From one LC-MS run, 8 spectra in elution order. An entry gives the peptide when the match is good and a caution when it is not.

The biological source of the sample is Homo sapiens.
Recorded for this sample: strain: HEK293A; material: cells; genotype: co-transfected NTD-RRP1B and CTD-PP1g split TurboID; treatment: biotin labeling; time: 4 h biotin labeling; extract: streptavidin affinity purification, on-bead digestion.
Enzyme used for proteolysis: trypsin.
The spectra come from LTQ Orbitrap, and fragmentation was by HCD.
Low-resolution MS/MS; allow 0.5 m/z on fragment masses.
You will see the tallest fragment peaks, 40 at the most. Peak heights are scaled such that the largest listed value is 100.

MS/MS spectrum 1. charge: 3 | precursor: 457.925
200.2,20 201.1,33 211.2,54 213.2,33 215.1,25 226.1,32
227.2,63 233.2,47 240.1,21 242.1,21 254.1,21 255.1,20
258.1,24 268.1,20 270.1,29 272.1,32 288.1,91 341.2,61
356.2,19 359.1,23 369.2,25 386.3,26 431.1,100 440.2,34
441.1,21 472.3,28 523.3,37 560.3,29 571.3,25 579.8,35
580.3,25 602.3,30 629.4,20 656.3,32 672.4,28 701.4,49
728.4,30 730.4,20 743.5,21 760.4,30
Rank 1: LSALQEQKGELR
Probability correct: 35%
Close rivals: TLATEAGQKPSLR (25%)
The evidence is split between these peptides.
Peak annotations (best match): y(2)+ (288.1), b(2)+ (201.1), b(3)+ (272.1), y(5)+ (602.3), y(2)-H2O+ (270.1), b(3)-H2O+ (254.1), y(6)+ (730.4)

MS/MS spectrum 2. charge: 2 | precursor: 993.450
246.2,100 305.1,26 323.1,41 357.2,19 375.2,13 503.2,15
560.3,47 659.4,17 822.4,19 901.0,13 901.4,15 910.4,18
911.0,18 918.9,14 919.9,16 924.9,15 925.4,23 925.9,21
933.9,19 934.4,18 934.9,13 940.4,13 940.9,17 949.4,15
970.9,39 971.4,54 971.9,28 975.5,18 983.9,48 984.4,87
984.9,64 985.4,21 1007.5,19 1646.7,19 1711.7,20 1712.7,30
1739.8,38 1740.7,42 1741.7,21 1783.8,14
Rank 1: unidentified

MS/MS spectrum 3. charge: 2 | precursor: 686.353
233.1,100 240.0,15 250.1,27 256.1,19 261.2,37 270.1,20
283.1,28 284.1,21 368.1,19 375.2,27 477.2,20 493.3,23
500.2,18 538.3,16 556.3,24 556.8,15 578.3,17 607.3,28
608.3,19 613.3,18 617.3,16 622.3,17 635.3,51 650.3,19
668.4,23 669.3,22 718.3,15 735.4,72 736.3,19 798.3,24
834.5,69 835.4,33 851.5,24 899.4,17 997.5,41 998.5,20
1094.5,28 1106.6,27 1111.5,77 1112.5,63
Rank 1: not identified

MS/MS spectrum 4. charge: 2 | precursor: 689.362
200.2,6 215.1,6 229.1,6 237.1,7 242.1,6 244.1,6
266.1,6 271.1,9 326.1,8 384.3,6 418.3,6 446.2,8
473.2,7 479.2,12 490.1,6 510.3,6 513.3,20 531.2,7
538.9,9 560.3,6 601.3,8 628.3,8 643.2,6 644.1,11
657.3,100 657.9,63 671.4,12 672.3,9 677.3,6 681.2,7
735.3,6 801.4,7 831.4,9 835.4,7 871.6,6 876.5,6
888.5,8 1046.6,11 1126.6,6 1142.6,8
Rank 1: no confident match

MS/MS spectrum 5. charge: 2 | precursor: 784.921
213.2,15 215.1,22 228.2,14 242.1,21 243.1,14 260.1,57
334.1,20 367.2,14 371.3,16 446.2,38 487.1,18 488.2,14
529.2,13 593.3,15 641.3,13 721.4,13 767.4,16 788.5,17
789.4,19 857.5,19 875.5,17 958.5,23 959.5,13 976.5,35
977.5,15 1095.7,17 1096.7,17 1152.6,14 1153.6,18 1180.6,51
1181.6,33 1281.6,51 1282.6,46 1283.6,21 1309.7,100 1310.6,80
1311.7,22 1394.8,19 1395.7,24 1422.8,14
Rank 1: EIRELFSTFGELK
Probability correct: 98%
Calculated mass: 1567.8246 Da
Peak annotations: b(11)+ (1309.7), b(11)+ isotope (1310.6), y(2)+ (260.1), a(11)+ (1281.6), b(10)+ (1180.6), y(4)+ (446.2), b(8)+ (976.5), b(10)+ isotope (1181.6), b(8)-H2O+ (958.5), a(2)+ (215.1), y(2)-H2O+ (242.1), b(7)-H2O+ (857.5), y(10)-NH3+ (1153.6), b(7)+ (875.5), b(6)+ (788.5), a(3)+ or y(3)-H2O+ (371.3), y(5)+ (593.3), b(8)+ isotope (977.5), b(2)+ (243.1), y(10)-H2O+ or a(10)+ (1152.6), b(12)+ (1422.8), b(5)+ (641.3)

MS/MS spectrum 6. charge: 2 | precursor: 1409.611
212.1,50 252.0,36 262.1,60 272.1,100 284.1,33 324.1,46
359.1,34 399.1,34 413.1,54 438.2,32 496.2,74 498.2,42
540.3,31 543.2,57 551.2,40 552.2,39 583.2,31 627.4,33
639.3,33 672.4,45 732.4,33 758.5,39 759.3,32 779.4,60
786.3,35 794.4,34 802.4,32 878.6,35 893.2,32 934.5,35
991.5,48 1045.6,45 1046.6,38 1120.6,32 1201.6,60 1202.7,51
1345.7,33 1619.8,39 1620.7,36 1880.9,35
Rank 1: no peptide assigned

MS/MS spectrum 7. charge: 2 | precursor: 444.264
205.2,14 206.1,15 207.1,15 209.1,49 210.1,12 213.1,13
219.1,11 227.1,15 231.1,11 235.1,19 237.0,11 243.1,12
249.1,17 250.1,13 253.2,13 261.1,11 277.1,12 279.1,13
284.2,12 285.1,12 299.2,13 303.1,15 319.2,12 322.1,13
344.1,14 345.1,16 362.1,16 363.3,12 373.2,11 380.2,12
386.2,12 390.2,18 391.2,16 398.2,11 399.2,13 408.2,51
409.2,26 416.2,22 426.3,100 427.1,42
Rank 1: unassigned

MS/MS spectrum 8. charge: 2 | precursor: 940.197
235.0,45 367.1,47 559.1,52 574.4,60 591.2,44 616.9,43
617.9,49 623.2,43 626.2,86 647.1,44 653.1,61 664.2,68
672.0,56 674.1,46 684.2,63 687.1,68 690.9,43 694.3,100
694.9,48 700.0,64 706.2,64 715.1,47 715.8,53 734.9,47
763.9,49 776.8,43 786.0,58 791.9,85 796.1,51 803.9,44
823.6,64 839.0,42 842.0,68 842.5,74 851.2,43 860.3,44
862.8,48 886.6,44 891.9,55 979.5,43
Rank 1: unassigned